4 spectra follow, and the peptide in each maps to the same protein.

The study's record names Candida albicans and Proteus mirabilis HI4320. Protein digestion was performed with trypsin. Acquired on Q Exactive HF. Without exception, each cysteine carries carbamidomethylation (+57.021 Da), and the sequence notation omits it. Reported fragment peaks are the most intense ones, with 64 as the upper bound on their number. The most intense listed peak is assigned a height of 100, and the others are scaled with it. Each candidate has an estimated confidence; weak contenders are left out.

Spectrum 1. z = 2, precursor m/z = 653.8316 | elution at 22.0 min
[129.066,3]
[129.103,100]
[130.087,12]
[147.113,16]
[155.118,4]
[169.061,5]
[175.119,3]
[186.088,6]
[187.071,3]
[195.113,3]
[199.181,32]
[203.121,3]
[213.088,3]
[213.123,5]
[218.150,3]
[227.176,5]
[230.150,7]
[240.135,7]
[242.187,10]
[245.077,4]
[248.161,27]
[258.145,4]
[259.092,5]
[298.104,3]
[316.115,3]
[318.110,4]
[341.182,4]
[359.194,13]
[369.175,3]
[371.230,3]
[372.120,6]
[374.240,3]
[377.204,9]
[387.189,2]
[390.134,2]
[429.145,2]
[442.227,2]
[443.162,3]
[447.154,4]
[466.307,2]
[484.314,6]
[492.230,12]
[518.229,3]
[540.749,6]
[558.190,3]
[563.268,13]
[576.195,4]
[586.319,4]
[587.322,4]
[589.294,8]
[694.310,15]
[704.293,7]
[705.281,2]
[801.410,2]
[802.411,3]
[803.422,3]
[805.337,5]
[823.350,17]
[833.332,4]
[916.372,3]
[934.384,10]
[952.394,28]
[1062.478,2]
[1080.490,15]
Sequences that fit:
1. ILKEEMADETK, probability 99%
What each peak is:
129.103  y1-18
130.087  y1-17
147.113  y1
187.071  int AD
199.181  a2
227.176  b2
230.150  y2-18
240.135  int KE-18
242.187  int LK
245.077  int DE
248.161  y2
258.145  int KE
259.092  int EE
298.104  int ADE-18
316.115  int ADE
318.110  int MAD
359.194  y3-18
369.175  int KEE-18
371.230  int LKE
377.204  y3
387.189  int KEE
390.134  int EEM
447.154  int EMAD
466.307  b4-18
484.314  b4
492.230  y4
518.229  int KEEM
540.749  y9^2
563.268  y5
694.310  y6
805.337  y7-18
823.350  y7
934.384  y8-18
952.394  y8
1062.478  y9-18
1080.490  y9

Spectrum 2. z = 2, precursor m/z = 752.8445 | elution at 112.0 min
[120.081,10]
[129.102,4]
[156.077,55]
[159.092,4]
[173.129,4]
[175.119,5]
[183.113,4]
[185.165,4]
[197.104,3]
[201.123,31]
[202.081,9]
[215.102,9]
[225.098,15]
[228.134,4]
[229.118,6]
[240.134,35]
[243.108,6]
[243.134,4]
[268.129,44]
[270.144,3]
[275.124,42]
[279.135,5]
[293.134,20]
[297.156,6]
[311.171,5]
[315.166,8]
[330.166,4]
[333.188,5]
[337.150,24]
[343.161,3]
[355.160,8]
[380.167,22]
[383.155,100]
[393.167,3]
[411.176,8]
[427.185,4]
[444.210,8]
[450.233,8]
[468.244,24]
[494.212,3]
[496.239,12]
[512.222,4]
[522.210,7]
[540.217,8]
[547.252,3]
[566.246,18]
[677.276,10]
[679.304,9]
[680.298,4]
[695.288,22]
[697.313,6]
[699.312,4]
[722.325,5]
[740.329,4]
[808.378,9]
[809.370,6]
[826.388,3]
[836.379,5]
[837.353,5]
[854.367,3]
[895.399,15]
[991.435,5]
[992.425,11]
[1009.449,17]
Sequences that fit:
1. (pyro)-QGVDINSIEWSHH, probability 99%
What each peak is:
156.077  y1
159.092  imm. W
173.129  int SI-28
183.113  int SI-18
197.104  int SH-28
201.123  int SI
202.081  int NS
215.102  int VD
225.098  int SH
228.134  int IN
229.118  int DI
240.134  a3
243.134  int IE
268.129  b3
275.124  y2-18
293.134  y2
297.156  int INS-18
315.166  int INS
330.166  int SIE
343.161  int DIN
355.160  a4
380.167  y3
383.155  b4
393.167  int WSH-18
411.176  int WSH
444.210  int NSIE
468.244  a5
496.239  b5
540.217  int EWSH
566.246  y4
677.276  y5-18
679.304  b7-18
695.288  y5
697.313  b7
808.378  y6
895.399  y7
991.435  y8-18
992.425  y8-17
1009.449  y8

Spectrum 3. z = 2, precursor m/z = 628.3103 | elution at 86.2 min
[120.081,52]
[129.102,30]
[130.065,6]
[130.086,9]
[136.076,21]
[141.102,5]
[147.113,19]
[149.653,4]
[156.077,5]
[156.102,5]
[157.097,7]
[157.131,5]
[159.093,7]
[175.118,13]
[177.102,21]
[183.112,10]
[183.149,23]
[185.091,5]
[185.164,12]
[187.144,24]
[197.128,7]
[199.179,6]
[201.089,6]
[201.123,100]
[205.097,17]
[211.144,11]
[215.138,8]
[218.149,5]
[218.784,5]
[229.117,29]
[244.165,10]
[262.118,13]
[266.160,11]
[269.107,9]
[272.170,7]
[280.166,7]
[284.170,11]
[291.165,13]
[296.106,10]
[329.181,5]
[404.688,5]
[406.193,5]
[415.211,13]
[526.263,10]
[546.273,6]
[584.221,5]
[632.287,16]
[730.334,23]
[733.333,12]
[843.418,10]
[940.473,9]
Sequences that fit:
1. DLSPLWEMHK, probability 99%
What each peak is:
129.102  y1-18
130.086  y1-17
147.113  y1
159.093  imm. W
201.123  a2
229.117  b2
266.160  y2-18
284.170  y2
415.211  y3
526.263  int PLWE
730.334  y5
843.418  y6
940.473  y7

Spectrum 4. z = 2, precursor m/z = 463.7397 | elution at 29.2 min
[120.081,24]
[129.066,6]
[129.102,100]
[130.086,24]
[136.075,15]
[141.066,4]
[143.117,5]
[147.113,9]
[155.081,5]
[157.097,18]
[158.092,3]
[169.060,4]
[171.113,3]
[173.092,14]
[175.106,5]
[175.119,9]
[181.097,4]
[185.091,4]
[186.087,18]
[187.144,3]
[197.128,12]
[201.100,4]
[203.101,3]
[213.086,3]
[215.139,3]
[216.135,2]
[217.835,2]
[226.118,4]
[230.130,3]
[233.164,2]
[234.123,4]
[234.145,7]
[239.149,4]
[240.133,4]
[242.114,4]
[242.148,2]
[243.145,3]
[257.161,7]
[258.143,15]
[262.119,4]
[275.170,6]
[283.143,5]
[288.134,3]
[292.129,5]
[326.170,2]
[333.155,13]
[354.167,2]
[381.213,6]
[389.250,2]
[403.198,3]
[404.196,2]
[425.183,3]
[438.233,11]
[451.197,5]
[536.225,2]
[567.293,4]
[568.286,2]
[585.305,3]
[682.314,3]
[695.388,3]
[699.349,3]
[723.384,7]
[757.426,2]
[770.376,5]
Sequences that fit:
1. GVANFYQK, probability 99%
What each peak is:
120.081  imm. F
129.102  a2
130.086  y1-17
136.075  imm. Y
143.117  int VA-28
147.113  y1
157.097  b2
158.092  int AN-28
171.113  int VA
186.087  int AN
234.123  int NF-28
257.161  y2-18
258.143  y2-17
262.119  int NF
275.170  y2
292.129  int YQ
333.155  int ANF
425.183  int NFY
438.233  y3
567.293  y4-18
568.286  y4-17
585.305  y4
682.314  y5-17
699.349  y5
770.376  y6

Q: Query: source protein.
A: Cysteine desulfurase IscS (iscS, B4EZU8, Proteus mirabilis).

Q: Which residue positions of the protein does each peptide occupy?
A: GVANFYQK (85-92), ILKEEMADETK (258-268), DLSPLWEMHK (382-391), QGVDINSIEWSHH (392-404).

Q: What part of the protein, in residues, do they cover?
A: The coverage comes to 42 of 404 residues, or 10%.